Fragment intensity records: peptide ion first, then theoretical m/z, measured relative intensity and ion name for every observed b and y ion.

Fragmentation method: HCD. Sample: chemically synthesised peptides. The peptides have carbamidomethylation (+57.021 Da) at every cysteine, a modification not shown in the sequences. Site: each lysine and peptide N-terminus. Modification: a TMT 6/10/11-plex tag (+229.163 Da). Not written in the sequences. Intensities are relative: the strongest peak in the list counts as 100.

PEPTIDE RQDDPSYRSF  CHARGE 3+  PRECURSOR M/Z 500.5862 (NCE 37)
• 871.394	2 [y7]
• 756.367	61 [y6]
• 744.384	3 [b4]
• 659.315	10 [y5]
• 629.357	2 [b3]
• 572.283	4 [y4]
• 546.270	3 [b7^2]
• 464.738	5 [b6^2]
• 421.222	1 [b5^2]
• 409.219	2 [y3]
• 386.271	3 [b1]
• 378.687	2 [y6^2]
• 372.696	100 [b4^2]
• 315.182	43 [b3^2]
• 257.669	2 [b2^2]
• 253.118	3 [y2]
• 193.639	3 [b1^2]
• 166.086	4 [y1]

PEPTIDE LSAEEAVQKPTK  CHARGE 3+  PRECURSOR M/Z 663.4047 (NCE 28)
• 1057.573	4 [b8]
• 931.634	4 [y4]
• 929.514	8 [b7]
• 830.446	10 [b6]
• 823.480	34 [y11^2]
• 806.969	2 [b11^2]
• 779.964	10 [y10^2]
• 759.409	12 [b5]
• 744.445	5 [y9^2]
• 707.919	100 [b9^2]
• 679.924	16 [y8^2]
• 630.366	12 [b4]
• 615.403	32 [y7^2]
• 579.884	18 [y6^2]
• 574.376	87 [y3]
• 530.350	34 [y5^2]
• 501.323	4 [b3]
• 477.323	4 [y2]
• 466.321	23 [y4^2]
• 430.286	8 [b2]
• 376.276	13 [y1]
• 343.254	32 [b1]
• 287.692	1 [y3^2]

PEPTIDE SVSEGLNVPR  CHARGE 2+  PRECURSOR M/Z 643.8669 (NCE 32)
• 1015.562	49 [b8]
• 970.532	32 [y9]
• 916.494	100 [b7]
• 871.463	44 [y8]
• 802.451	42 [b6]
• 784.431	13 [y7]
• 689.367	54 [b5]
• 655.389	62 [y6]
• 632.345	46 [b4]
• 598.367	5 [y5]
• 503.303	16 [b3]
• 485.769	2 [y9^2]
• 485.283	9 [y4]
• 436.235	1 [y8^2]
• 416.271	26 [b2]
• 371.240	10 [y3]
• 317.202	37 [b1]
• 272.172	44 [y2]
• 175.119	22 [y1]

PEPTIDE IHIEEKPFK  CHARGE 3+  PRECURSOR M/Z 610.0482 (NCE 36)
• 1348.824	5 [y7]
• 1235.740	12 [y6]
• 1208.740	3 [b6]
• 1106.697	6 [y5]
• 977.655	7 [y4]
• 851.482	21 [b5]
• 743.445	100 [y8^2]
• 726.934	6 [b8^2]
• 722.440	19 [b4]
• 674.916	49 [y7^2]
• 653.400	3 [b7^2]
• 620.397	84 [y3]
• 618.374	40 [y6^2]
• 604.874	38 [b6^2]
• 593.397	16 [b3]
• 553.852	26 [y5^2]
• 523.344	8 [y2]
• 489.331	32 [y4^2]
• 480.313	38 [b2]
• 376.276	27 [y1]
• 343.254	62 [b1]
• 310.702	2 [y3^2]

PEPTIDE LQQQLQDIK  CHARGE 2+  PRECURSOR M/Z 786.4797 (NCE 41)
• 1229.705	3 [y8]
• 1196.684	5 [b8]
• 1101.646	5 [y7]
• 1083.600	39 [b7]
• 973.588	7 [y6]
• 968.573	12 [b6]
• 845.529	17 [y5]
• 840.514	22 [b5]
• 732.445	22 [y4]
• 727.430	66 [b4]
• 604.387	27 [y3]
• 599.371	56 [b3]
• 489.360	100 [y2]
• 471.313	76 [b2]
• 376.276	86 [y1]
• 343.254	84 [b1]

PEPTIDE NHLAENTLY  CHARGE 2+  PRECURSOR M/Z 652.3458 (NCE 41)
• 908.479	6 [b6]
• 794.436	11 [b5]
• 665.393	18 [b4]
• 594.356	34 [b3]
• 481.272	100 [b2]
• 454.743	9 [b6^2]
• 397.722	17 [b5^2]
• 344.213	19 [b1]
• 333.200	22 [b4^2]
• 295.165	1 [y2]
• 182.081	9 [y1]

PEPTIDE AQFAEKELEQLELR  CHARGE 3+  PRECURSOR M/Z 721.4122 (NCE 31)
• 1029.557	5 [y8]
• 994.559	24 [b13^2]
• 938.017	100 [b12^2]
• 931.515	13 [y13^2]
• 900.515	10 [y7]
• 873.496	23 [b11^2]
• 867.485	10 [y12^2]
• 816.953	33 [b10^2]
• 793.951	6 [y11^2]
• 787.431	7 [y6]
• 776.414	11 [b5]
• 758.433	4 [y10^2]
• 752.924	34 [b9^2]
• 693.911	19 [y9^2]
• 688.403	16 [b8^2]
• 658.388	13 [y5]
• 647.371	6 [b4]
• 631.861	28 [b7^2]
• 576.334	6 [b3]
• 567.340	13 [b6^2]
• 530.330	3 [y4]
• 429.266	11 [b2]
• 417.246	3 [y3]
• 301.207	13 [b1]
• 288.203	84 [y2]
• 175.119	32 [y1]